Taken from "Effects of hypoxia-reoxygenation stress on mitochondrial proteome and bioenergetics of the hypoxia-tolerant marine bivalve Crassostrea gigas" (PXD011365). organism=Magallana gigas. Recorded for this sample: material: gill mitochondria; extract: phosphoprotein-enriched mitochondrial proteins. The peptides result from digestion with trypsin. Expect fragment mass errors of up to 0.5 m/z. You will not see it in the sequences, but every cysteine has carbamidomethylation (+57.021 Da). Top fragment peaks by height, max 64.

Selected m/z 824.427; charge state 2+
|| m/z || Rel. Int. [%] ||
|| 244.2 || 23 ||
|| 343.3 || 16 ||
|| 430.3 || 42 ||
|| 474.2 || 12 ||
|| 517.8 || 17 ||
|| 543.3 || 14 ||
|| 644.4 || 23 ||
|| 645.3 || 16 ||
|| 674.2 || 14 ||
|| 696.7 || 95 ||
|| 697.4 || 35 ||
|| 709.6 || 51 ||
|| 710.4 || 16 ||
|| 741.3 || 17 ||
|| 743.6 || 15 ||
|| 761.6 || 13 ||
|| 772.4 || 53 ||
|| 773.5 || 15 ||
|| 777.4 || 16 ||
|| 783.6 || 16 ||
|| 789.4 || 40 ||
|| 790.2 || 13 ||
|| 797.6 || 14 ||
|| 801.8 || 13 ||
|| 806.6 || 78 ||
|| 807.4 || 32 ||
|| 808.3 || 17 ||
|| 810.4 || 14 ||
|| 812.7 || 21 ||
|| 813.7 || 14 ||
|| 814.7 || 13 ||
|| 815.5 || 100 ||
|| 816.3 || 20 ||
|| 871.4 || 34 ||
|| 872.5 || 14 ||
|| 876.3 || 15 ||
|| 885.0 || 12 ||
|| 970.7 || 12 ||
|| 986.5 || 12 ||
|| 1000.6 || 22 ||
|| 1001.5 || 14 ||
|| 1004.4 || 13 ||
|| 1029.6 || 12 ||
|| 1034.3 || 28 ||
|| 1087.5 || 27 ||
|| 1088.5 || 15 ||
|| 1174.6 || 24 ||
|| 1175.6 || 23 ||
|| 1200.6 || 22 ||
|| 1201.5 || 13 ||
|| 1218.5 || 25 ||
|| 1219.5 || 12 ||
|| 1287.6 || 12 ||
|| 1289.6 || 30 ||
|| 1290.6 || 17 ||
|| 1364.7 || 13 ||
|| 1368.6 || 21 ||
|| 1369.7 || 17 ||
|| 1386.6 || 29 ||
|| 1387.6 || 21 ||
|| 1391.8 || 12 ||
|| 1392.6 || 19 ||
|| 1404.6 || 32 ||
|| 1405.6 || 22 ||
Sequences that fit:
1) STGLDSSEVQTISVPK: confident, 99%
Modified residues: none | Elemental formula: C69H118N18O28 | Calculated mass: 1646.8363 Da | Matched intensity: 46% | Order not shown by the fragments: S1-L4, S13-V14, P15-K16
Peak identities: y2 = 244.2, y4 = 430.3, b5 = 474.2, y5 = 543.3, y6 = 644.4, y7 = 772.4, y7 M+1 = 773.5, b8 = 777.4, precursor-H2O++ = 815.5, y8 = 871.4, y8 M+1 = 872.5, b9 = 876.3, b10-H2O = 986.5, y9 = 1000.6, y9 M+1 = 1001.5, b10 = 1004.4, y10 = 1087.5, y10 M+1 = 1088.5, y11 = 1174.6, b12-H2O = 1200.6, b12 = 1218.5, b12 M+1 = 1219.5, b13-H2O = 1287.6, y12 = 1289.6, y12 M+1 = 1290.6, b14-H2O = 1386.6, b14 = 1404.6, b14 M+1 = 1405.6